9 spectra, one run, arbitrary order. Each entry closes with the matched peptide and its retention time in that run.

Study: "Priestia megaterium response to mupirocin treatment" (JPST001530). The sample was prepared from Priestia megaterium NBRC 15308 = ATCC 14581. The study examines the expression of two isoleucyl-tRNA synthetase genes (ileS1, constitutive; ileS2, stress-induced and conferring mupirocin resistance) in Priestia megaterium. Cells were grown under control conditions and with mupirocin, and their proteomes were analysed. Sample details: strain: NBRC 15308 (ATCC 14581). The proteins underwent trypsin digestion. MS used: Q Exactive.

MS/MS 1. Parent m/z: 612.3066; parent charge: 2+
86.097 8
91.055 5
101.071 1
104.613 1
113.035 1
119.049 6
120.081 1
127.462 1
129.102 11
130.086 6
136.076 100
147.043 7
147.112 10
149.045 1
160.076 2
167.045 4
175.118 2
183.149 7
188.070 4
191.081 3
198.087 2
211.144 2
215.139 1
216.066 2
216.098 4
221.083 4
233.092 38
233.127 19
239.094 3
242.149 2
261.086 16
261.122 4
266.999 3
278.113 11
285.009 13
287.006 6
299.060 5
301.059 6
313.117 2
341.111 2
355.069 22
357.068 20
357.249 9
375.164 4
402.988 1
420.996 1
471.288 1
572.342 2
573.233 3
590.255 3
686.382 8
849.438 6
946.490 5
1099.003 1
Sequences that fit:
1. YNPYNTNPIK | 99%
Matched peaks:
imm(L/I): 86.097
y1-18: 129.102
y1-17: 130.086
imm(Y): 136.076
y1: 147.112
int(PI-28): 183.149
int(NT-18): 198.087
int(PI): 211.144
int(NT): 216.098
int(PY-28): 233.127
b2-17: 261.086
int(PY): 261.122
b2: 278.113
y3: 357.249
b3: 375.164
y4: 471.288
y5: 572.342
int(PYNTN): 590.255
y6: 686.382
y7: 849.438
y8: 946.490
Retention time: 32.0 min

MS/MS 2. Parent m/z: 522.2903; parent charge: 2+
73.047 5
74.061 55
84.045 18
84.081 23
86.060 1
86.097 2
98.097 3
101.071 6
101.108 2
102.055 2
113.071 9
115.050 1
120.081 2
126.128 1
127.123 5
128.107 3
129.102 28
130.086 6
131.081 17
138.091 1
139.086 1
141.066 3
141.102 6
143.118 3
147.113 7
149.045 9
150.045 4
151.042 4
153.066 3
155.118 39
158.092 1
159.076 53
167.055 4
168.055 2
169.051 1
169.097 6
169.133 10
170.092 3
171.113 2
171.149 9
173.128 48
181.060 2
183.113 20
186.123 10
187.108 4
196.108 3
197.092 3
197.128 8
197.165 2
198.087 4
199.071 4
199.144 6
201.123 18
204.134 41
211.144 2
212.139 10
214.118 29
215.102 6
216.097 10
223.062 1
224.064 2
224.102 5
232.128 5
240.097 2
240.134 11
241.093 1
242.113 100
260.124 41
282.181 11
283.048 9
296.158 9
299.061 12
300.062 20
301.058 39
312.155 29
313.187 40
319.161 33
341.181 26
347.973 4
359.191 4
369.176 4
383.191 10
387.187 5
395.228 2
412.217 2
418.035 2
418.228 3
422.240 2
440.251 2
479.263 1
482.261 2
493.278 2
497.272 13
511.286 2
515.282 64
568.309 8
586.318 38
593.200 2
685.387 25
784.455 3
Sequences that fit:
1. TGTVVAPVDGK | 99%
Matched peaks:
a1: 74.061
imm(K-17): 84.081
imm(K): 101.108
y1-18: 129.102
y1-17: 130.086
a2: 131.081
b2-18: 141.066
int(AP-28): 141.102
int(VA-28): 143.118
y1: 147.113
b2: 159.076
int(AP): 169.097
int(PV-28): 169.133
int(VA): 171.113
int(VV-28): 171.149
int(TV-28): 173.128
int(TV-18): 183.113
y2-18: 186.123
y2-17: 187.108
int(PV): 197.128
int(VV): 199.144
int(TV): 201.123
y2: 204.134
int(VD): 215.102
a3: 232.128
b3-18: 242.113
b3: 260.124
int(PVD): 312.155
y3: 319.161
b4-18: 341.181
b4: 359.191
int(PVDG): 369.176
int(APVD): 383.191
y4: 418.228
b5-18: 440.251
y5-18: 497.272
b6-18: 511.286
y5: 515.282
y6-18: 568.309
y6: 586.318
y7: 685.387
y8: 784.455
Retention time: 21.0 min

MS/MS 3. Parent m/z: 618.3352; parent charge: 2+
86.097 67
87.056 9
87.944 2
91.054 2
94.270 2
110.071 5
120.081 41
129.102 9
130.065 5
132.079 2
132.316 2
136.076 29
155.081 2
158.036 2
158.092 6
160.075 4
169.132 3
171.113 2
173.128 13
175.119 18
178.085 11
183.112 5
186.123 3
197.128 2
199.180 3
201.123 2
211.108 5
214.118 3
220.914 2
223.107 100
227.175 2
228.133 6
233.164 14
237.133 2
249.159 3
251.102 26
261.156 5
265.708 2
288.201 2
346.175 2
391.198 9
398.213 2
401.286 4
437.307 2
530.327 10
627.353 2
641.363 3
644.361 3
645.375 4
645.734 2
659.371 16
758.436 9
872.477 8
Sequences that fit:
1. SYLNVEELLR | 99%
Matched peaks:
imm(L/I): 86.097
imm(N): 87.056
imm(Y): 136.076
y1-17: 158.092
y1: 175.119
int(NV-28): 186.123
int(LL-28): 199.180
int(NV): 214.118
a2: 223.107
int(LL): 227.175
int(LN): 228.133
b2: 251.102
y2: 288.201
b3-18: 346.175
int(YLN): 391.198
y3: 401.286
y4: 530.327
y5-18: 641.363
y5: 659.371
y6: 758.436
y7: 872.477
Retention time: 92.4 min

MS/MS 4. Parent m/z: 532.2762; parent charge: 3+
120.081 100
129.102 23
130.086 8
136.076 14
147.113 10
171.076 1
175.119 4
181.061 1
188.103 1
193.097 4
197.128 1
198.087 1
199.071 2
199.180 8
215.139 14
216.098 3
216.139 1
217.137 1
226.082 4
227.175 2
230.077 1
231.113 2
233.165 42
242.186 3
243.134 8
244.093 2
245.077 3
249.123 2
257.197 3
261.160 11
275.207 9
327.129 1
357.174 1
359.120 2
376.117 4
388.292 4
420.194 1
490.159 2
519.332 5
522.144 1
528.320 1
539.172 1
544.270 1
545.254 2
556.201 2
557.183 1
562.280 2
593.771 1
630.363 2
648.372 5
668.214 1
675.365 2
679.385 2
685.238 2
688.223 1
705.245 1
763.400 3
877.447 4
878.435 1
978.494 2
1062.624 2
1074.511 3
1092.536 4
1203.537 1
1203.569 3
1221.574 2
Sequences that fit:
1. FLIENTNDEMIKK | 99%
Matched peaks:
imm(F): 120.081
y1-18: 129.102
y1-17: 130.086
y1: 147.113
int(NT-28): 188.103
int(NT-18): 198.087
int(LI-28): 199.180
int(IE-28): 215.139
int(NT): 216.098
int(EN-18): 226.082
int(LI): 227.175
int(ND): 230.077
a2: 233.165
int(IK): 242.186
int(IE): 243.134
int(EN): 244.093
int(DE): 245.077
y2-18: 257.197
b2: 261.160
y2: 275.207
int(IEN): 357.174
int(NDE): 359.120
int(DEM): 376.117
y3: 388.292
int(NDEM): 490.159
y4: 519.332
y5-18: 630.363
y5: 648.372
y6: 763.400
y7: 877.447
y8: 978.494
y9: 1092.536
y10-18: 1203.569
y10: 1221.574
Retention time: 45.9 min

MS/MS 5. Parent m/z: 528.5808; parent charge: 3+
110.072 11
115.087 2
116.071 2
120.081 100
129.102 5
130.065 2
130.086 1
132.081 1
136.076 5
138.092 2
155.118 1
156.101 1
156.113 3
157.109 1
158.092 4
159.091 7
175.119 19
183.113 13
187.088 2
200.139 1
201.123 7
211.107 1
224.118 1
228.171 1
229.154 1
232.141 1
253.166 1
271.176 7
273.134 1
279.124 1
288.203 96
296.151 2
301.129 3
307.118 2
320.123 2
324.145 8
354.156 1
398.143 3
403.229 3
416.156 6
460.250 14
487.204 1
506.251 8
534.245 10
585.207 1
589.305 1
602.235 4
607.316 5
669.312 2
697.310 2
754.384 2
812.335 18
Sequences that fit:
1. EVWHYDFFGDLR | 99%
Matched peaks:
imm(H): 110.072
imm(F): 120.081
imm(Y): 136.076
y1-18: 157.109
y1-17: 158.092
imm(W): 159.091
y1: 175.119
a2: 201.123
b2-18: 211.107
y2-17: 271.176
int(HY-28): 273.134
y2: 288.203
int(WH-28): 296.151
int(HY): 301.129
int(FGD): 320.123
int(WH): 324.145
y3: 403.229
int(HYD): 416.156
y4: 460.250
int(WHY): 487.204
b4-18: 534.245
y5-18: 589.305
int(WHYD): 602.235
y5: 607.316
y10-18^2+: 669.312
b5-18: 697.310
y6: 754.384
b6-18: 812.335
Retention time: 95.0 min

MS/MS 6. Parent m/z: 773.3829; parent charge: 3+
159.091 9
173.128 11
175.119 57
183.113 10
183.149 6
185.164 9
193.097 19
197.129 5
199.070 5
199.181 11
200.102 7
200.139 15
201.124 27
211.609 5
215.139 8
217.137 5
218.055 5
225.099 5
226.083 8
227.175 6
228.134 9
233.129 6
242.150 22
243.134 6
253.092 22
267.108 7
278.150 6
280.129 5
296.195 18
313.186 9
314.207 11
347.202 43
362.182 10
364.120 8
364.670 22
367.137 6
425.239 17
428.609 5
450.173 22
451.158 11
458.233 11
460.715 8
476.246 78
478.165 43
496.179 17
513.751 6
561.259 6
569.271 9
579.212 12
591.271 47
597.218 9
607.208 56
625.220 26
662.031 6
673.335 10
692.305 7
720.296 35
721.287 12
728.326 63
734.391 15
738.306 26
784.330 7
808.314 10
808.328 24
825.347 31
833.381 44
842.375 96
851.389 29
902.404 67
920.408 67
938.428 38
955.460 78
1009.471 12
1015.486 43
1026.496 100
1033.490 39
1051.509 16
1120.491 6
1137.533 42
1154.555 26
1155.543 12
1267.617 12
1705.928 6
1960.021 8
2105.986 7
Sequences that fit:
1. ENDHELLSLLQALNHDETAR | 99%
Matched peaks:
int(LS-28): 173.128
y1: 175.119
int(LS-18): 183.113
int(LL-28): 199.181
int(QA): 200.102
int(LN-28): 200.139
int(LS): 201.124
int(EL-28): 215.139
int(DH-28): 225.099
b2-18: 226.083
int(LL): 227.175
int(LN): 228.134
int(LQ): 242.150
int(EL): 243.134
int(DH): 253.092
int(HE): 267.108
int(LLS-18): 296.195
int(LQA): 313.186
int(LLS): 314.207
y3: 347.202
y6^2+: 364.670
int(NDH): 367.137
y4-18: 458.233
y4: 476.246
b4-18: 478.165
b4: 496.179
y9^2+: 513.751
y10-17^2+: 569.271
y5: 591.271
b5-18: 607.208
b5: 625.220
b12-18^2+: 673.335
b6-18: 720.296
y6: 728.326
b6: 738.306
y7-17: 825.347
b7-18: 833.381
y7: 842.375
b7: 851.389
b8-18: 920.408
b8: 938.428
y8: 955.460
y9-17: 1009.471
y9: 1026.496
b9-18: 1033.490
b9: 1051.509
y10-17: 1137.533
y10: 1154.555
y17: 1960.021
Retention time: 96.3 min

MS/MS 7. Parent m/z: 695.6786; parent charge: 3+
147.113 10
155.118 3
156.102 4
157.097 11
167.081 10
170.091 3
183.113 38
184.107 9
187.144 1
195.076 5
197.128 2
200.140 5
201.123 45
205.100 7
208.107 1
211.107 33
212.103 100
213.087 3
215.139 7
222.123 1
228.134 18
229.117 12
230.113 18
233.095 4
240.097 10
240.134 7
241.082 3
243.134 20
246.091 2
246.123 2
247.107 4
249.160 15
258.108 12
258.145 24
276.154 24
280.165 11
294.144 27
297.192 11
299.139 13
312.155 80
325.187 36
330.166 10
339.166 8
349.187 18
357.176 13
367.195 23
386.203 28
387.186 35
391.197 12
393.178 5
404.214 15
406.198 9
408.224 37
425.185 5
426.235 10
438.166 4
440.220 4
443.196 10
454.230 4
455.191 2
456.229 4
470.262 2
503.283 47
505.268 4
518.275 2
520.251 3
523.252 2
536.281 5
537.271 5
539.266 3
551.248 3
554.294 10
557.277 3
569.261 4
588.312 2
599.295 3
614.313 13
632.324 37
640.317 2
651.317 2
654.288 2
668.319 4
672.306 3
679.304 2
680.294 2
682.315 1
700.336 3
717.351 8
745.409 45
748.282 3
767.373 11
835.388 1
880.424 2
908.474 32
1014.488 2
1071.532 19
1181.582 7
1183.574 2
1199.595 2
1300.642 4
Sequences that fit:
1. EVTMPNITQYYLEVQEK | 99%
Matched peaks:
y1: 147.113
int(PN-28): 184.107
int(IT-28): 187.144
int(IT-18): 197.128
int(NI-28): 200.140
a2: 201.123
int(TM-28): 205.100
b2-18: 211.107
int(PN): 212.103
int(IT): 215.139
int(NI): 228.134
b2: 229.117
int(TQ): 230.113
int(TM): 233.095
int(QE-18): 240.097
int(LE): 243.134
int(QE): 258.108
y2-18: 258.145
y2: 276.154
b3-18: 312.155
int(PNI): 325.187
b3: 330.166
int(EVQ-18): 339.166
int(EVQ): 357.176
y3-18: 386.203
y3-17: 387.186
int(TQY): 393.178
y3: 404.214
int(YLE): 406.198
int(PNIT): 426.235
int(YYL): 440.220
b4-18: 443.196
int(QYY): 455.191
int(MPNI): 456.229
int(LEVQ): 470.262
y4: 503.283
int(YLEV): 505.268
int(PNITQ): 554.294
int(YYLE): 569.261
y5-18: 614.313
y5: 632.324
b6-18: 654.288
b6: 672.306
int(PNITQY): 717.351
y6: 745.409
b7-18: 767.373
y7: 908.474
b9: 1014.488
y8: 1071.532
y9-18: 1181.582
y9: 1199.595
y10: 1300.642
Retention time: 97.1 min

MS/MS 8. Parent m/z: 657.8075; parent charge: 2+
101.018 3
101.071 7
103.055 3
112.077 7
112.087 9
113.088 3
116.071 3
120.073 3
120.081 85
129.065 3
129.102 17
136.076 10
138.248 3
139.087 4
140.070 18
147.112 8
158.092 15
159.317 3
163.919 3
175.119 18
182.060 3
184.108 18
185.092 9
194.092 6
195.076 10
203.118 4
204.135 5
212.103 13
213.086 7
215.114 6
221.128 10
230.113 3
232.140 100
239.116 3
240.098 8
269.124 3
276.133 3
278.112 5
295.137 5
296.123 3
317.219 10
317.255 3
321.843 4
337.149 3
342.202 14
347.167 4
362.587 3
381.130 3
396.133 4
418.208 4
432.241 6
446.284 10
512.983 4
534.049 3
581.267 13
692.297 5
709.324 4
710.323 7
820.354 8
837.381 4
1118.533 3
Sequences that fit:
1. QTTFQQYADGR | 99%
Matched peaks:
a1: 101.071
imm(R-17): 112.087
imm(F): 120.081
imm(Y): 136.076
y1-17: 158.092
y1: 175.119
b2-18: 212.103
b2-17: 213.086
y2-17: 215.114
b2: 230.113
y2: 232.140
int(FQ): 276.133
y3: 347.167
y4: 418.208
y5: 581.267
y6-17: 692.297
y6: 709.324
y7-17: 820.354
y7: 837.381
Retention time: 32.1 min

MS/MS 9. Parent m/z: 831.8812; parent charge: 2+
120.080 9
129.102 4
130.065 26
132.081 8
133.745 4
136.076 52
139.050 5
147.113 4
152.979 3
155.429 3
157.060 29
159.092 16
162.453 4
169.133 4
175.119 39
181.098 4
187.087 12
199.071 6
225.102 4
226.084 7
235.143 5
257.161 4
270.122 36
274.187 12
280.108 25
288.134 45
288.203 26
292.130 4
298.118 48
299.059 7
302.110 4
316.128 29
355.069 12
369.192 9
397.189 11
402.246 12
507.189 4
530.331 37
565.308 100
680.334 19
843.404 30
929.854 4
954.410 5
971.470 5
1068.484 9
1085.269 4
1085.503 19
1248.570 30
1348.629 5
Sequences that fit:
1. EWVYNQYDYQVR | 99%
Matched peaks:
imm(Y): 136.076
imm(W): 159.092
y1: 175.119
y2-17: 257.161
y2: 274.187
a2: 288.134
int(QY): 292.130
b2-18: 298.118
b2: 316.128
b3-18: 397.189
y3: 402.246
y4: 565.308
y5: 680.334
y6: 843.404
y7: 971.470
y8-17: 1068.484
y8: 1085.503
y9: 1248.570
Retention time: 67.1 min